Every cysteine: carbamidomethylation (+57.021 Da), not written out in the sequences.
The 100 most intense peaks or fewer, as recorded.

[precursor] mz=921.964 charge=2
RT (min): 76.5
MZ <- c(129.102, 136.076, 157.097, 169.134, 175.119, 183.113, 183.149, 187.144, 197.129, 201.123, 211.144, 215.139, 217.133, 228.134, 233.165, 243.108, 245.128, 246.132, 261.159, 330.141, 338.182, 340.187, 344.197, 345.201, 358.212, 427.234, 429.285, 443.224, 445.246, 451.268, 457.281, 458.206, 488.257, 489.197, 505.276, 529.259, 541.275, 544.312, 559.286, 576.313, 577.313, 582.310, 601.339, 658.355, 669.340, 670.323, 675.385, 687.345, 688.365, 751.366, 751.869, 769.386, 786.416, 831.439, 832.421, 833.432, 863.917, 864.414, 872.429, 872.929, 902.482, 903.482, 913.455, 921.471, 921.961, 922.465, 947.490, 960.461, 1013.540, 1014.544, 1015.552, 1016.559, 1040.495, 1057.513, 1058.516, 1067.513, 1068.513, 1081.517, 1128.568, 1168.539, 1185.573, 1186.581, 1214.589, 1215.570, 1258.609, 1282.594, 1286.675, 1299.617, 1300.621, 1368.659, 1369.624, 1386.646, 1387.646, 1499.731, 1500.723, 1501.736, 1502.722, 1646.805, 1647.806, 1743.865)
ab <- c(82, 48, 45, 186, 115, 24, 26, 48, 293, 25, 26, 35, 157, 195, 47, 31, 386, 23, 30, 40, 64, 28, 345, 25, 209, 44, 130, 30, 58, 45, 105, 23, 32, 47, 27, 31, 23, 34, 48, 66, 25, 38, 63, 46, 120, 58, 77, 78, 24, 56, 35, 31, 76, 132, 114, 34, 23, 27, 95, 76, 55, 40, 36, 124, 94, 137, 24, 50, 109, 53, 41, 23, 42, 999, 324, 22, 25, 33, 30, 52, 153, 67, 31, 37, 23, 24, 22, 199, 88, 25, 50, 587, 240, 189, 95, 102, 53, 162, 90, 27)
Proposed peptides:
1) VPFISNQPQYSMLYR - 99%
Mods: none | Calculated mass: 1841.9134 Da | Matched intensity: 76% | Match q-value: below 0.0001 | Residues whose order the peaks leave open: Q9-Y10
Identified fragments: 136.076 -> immonium Y, 169.134 -> a2, 175.119 -> y1, 183.113 -> int. IS-H2O, 197.129 -> b2, 201.123 -> int. IS, 217.133 -> int. PF-CO, 233.165 -> int. FI-CO, 243.108 -> int. NQ, 245.128 -> int. PF, 246.132 -> int. PF M+1, 261.159 -> int. FI, 330.141 -> int. SNQ, 338.182 -> y2, 344.197 -> b3, 345.201 -> b3 M+1, 358.212 -> int. PFI, 429.285 -> a4, 443.224 -> int. ISNQ, 445.246 -> int. PFIS, 451.268 -> y3, 457.281 -> b4, 529.259 -> y8²⁺, 544.312 -> b5, 559.286 -> int. PFISN, 582.310 -> y4, 658.355 -> b6, 669.340 -> y5, 687.345 -> int. PFISNQ, 769.386 -> b7-NH3, 786.416 -> b7, 863.917 -> y14-NH3²⁺, 864.414 -> y14-NH3²⁺ M+1, 872.429 -> y14²⁺, 872.929 -> y14²⁺ M+1, 913.455 -> precursor-NH3²⁺, 921.961 -> precursor²⁺, 922.465 -> precursor²⁺ M+1, 960.461 -> y7, 1040.495 -> y8-NH3, 1057.513 -> y8, 1058.516 -> y8 M+1, 1168.539 -> y9-NH3, 1185.573 -> y9, 1186.581 -> y9 M+1, 1282.594 -> y10-NH3, 1299.617 -> y10, 1300.621 -> y10 M+1, 1369.624 -> y11-NH3, 1386.646 -> y11, 1387.646 -> y11 M+1, 1499.731 -> y12, 1500.723 -> y12 M+1, 1501.736 -> y12 M+2, 1646.805 -> y13, 1647.806 -> y13 M+1, 1743.865 -> y14
Probably mixed in: KYNVAPVSSPIEVQYAIAPGTAMVQK [z=3] - 505.276 -> b4, 576.313 -> b5, 831.439 -> y8, 902.482 -> y9

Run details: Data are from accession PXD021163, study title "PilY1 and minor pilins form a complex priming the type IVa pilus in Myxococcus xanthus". Derived from Myxococcus xanthus DK 1622. Cells lysed in 2% SLS at 95 °C, reduced (TCEP), alkylated (iodoacetamide), acetone precipitated, trypsin digested, C18 desalted; nanoLC C18 120 min gradient on Q Exactive Plus, data-dependent MS/MS, label-free quantification (iBAQ). Peptides were produced with trypsin as the protease.